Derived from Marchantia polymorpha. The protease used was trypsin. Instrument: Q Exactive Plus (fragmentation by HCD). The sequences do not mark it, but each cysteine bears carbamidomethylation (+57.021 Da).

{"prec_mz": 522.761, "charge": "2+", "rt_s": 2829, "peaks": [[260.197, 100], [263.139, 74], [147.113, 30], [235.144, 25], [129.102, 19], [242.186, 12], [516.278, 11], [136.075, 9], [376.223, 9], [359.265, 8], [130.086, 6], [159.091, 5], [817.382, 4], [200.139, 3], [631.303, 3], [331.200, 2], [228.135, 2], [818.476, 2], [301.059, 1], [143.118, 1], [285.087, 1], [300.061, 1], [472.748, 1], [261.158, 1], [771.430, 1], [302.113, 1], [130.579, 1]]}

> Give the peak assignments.
y1 +K 147.113
y2 +N 261.158
y5 +PSA 516.278
y6 +D 631.303
y7 +W 817.382
b3 +GGI 228.135
y1-H2O 129.102
y1-NH3 130.086
a3 200.139
W immonium 159.091

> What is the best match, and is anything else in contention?
GGIWDPSANK [high]